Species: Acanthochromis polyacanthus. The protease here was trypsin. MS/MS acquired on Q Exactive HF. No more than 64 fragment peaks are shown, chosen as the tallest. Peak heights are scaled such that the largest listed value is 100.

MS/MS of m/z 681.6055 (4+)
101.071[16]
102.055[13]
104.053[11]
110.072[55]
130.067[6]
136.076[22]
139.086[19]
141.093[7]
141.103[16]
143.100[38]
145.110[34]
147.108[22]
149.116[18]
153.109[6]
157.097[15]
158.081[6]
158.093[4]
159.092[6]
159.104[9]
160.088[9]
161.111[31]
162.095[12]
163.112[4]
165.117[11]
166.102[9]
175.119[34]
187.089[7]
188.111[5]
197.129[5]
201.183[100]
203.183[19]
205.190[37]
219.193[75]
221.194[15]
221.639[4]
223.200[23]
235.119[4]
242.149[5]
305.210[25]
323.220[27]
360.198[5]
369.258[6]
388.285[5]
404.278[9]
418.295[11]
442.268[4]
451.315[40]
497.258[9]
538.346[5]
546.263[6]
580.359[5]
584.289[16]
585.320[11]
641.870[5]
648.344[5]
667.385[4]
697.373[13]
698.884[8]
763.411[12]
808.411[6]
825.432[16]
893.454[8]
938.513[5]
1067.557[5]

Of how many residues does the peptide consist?
18 amino acid residues.

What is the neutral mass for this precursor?
2722.393 Da, where the mass equals 4 times (m/z − 1.00728).

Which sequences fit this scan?
1. [iTRAQ8plex]-K[iTRAQ8plex]MEGDLNEMEIQLSHANR, 0.99

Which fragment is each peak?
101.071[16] Q immonium
102.055[13] E immonium
104.053[11] M immonium
110.072[55] H immonium
130.067[6] ?
136.076[22] ?
139.086[19] ?
141.093[7] ?
141.103[16] ?
143.100[38] ?
145.110[34] ?
147.108[22] ?
149.116[18] ?
153.109[6] ?
157.097[15] ?
158.081[6] ?
158.093[4] y1-NH3
159.092[6] ?
159.104[9] ?
160.088[9] ?
161.111[31] ?
162.095[12] ?
163.112[4] ?
165.117[11] ?
166.102[9] ?
175.119[34] y1
187.089[7] ?
188.111[5] ?
197.129[5] ?
201.183[100] ?
203.183[19] ?
205.190[37] ?
219.193[75] ?
221.194[15] ?
221.639[4] ?
223.200[23] ?
235.119[4] ?
242.149[5] ?
305.210[25] cleaved tag
323.220[27] ?
360.198[5] y3
369.258[6] b1(2+)
388.285[5] ?
404.278[9] ?
418.295[11] ?
442.268[4] int. IQLS
451.315[40] ?
497.258[9] y4
538.346[5] ?
546.263[6] ?
580.359[5] ?
584.289[16] y5
585.320[11] b5(2+)
641.870[5] b6(2+)
648.344[5] ?
667.385[4] ?
697.373[13] y6
698.884[8] b7(2+)
763.411[12] b8(2+)
808.411[6] y7-NH3
825.432[16] y7
893.454[8] b10(2+)
938.513[5] y8
1067.557[5] y9

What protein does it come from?
Myosin heavy chain, fast skeletal muscle-like (A0A3Q1EAU5), residues 1520 to 1537 (other genes whose proteins hold it: 2).

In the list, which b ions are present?
b1, b5, b6, b7, b8 and b10.